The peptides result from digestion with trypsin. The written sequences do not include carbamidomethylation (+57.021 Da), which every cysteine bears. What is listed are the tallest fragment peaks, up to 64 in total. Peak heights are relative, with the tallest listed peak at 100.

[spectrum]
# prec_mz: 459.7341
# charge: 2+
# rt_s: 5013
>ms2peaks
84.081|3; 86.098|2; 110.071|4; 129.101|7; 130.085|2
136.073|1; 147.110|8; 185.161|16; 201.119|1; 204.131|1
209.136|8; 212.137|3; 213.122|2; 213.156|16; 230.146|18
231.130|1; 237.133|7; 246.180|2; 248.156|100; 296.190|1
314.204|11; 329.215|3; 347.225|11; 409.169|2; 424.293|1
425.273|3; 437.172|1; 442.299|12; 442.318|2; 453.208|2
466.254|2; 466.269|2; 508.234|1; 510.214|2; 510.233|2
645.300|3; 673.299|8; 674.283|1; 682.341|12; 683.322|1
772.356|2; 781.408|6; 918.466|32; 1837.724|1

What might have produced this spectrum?
HVTDGYVK (99%)

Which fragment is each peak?
246.180 [y2], 466.269 [y4], 682.341 [y6], 781.408 [y7], 237.133 [b2], 453.208 [b4], 510.233 [b5], 673.299 [b6], 772.356 [b7], 129.101 [y1-18], 130.085 [y1-17], 209.136 [a2], 645.300 [a6], 918.466 [p], 84.081 [Imm-K-17], 110.071 [Imm-H], 136.073 [Imm-Y]

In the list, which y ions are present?
y2, y4, y6 and y7.

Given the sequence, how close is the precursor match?
The computed m/z is 459.7376; the error is therefore -7.7 ppm.

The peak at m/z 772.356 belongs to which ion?
The signal at m/z 772.356 is annotated b7: the first 7 residues (HVTDGYV), charge 1+.

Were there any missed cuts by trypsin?
There are none.